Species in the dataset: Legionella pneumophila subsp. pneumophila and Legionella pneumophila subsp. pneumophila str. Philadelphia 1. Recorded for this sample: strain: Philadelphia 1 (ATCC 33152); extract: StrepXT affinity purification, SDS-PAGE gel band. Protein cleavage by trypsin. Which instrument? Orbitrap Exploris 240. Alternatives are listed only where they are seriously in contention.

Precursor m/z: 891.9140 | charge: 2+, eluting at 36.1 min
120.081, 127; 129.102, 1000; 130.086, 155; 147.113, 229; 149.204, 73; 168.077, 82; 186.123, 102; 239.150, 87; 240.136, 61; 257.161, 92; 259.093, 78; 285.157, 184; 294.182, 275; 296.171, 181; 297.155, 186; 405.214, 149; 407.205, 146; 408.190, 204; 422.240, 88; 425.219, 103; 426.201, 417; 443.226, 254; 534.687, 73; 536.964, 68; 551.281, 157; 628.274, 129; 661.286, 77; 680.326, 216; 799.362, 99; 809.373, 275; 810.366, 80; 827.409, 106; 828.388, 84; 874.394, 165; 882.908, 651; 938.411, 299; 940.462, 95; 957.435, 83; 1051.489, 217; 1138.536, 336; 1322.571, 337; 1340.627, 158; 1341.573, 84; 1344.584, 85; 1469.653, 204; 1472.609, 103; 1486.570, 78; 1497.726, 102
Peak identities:
mz,ion
120.081,imm(F)
129.102,y1-H2O
130.086,y1-NH3
147.113,y1
168.077,b2-H2O
186.123,internal GK
259.093,internal EE
294.182,y2
296.171,b3-H2O
297.155,b3-NH3
405.214,y3-NH3
422.240,y3
425.219,b4-H2O
426.201,b4-NH3
443.226,b4
551.281,y4
628.274,b5-NH3
680.326,y5
799.362,y12²⁺
809.373,y6
827.409,b7-H2O
828.388,b7-NH3
882.908,prec-H2O²⁺
938.411,y7
957.435,b8-NH3
1051.489,y8
1138.536,y9
1322.571,y10-H2O
1340.627,y10
1344.584,b11-NH3
1469.653,y11
1472.609,b12-NH3
Top candidate: QGKEW[Oxidation]SLEEEEQFK
Probability: 0.90
Chemical formula: C78H115N19O29 | Error: +1.5 ppm | Share of listed intensity explained: 81% | Cleavages seen: 12 of 13 | Measured neutral mass: 1781.813 Da | Order not shown by the fragments: Q1-G2